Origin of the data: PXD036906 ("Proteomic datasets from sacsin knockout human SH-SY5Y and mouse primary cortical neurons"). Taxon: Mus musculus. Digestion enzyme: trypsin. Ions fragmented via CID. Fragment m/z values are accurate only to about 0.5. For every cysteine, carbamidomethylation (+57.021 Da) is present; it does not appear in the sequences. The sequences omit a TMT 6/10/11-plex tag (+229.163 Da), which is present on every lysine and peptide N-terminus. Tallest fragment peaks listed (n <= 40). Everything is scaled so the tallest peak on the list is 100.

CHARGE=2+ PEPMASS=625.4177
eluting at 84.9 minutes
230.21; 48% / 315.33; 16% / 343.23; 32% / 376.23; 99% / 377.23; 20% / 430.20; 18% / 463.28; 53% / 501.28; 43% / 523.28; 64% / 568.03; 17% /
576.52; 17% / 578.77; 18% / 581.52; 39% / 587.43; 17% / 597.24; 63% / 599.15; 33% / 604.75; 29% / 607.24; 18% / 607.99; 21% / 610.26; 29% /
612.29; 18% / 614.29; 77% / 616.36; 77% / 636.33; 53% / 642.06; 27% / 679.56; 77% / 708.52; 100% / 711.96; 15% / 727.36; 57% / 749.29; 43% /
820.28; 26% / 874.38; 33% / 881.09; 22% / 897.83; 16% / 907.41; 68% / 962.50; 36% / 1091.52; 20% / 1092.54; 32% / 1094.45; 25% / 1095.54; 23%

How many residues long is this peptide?
Number of residues: 7.

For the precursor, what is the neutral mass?
Using (m/z − 1.00728) × 2, the mass is 1248.821 Da.

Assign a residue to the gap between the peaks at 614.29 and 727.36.
The spacing comes out at 113.07. That corresponds to leucine or isoleucine (L/I), residue mass 113.08.

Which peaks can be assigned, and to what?
376.23 y1
616.36 prec-H2O++
614.29 b4
907.41 y6
523.28 y2
727.36 b5
636.33 y3
501.28 b3
749.29 y4
874.38 b6
343.23 b1
820.28 y5
377.23 y1 M+1
430.20 b2
315.33 a1

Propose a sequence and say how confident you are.
LSALLFK, probability 0.98

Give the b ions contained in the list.
b1, b2, b3, b4, b5 and b6.

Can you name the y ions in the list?
y1, y2, y3, y4, y5 and y6.